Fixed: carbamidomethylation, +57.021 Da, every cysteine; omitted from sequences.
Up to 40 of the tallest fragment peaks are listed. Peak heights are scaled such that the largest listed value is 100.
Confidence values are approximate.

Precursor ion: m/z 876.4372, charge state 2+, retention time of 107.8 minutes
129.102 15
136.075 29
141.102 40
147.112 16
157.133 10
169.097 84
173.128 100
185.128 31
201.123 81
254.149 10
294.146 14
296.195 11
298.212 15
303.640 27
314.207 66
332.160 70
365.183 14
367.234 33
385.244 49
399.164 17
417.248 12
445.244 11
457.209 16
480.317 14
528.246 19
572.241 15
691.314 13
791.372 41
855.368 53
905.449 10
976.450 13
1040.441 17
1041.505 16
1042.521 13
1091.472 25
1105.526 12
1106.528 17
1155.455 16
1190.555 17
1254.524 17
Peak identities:
173.128 → a2
201.123 → b2
314.207 → b3
855.368 → y6
385.244 → b4
791.372 → y6-CH4SO
367.234 → b4-H2O
185.128 → int. LA
136.075 → immonium Y
1091.472 → y9-CH4SO
1040.441 → y8
399.164 → int. PWD
457.209 → y3
147.112 → y1
298.212 → int. ILA
129.102 → y1-H2O
572.241 → y4
480.317 → b5-H2O
976.450 → y8-CH4SO
296.195 → b3-H2O
157.133 → int. LA-CO
Putative IDs:
1. SILALVDGQPWDM[+15.9949]YK [high]
PTMs: oxidation on M13 | Chemical formula: C80H122N18O24S | Mass error: -0.1 ppm | Explained intensity: 61% | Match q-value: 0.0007 | Neutral mass: 1750.860 Da | Stretches of unproven order: S1-I2, L5-D7, G8-Q9, P10-W11, M13-Y14

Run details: The study's record names Caenorhabditis elegans and Homo sapiens. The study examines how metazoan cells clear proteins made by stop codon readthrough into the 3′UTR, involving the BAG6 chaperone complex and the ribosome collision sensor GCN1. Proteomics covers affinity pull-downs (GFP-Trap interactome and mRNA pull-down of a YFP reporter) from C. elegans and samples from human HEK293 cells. Proteolysis was carried out with trypsin. Precursors were fragmented using HCD; instrument: Q Exactive HF.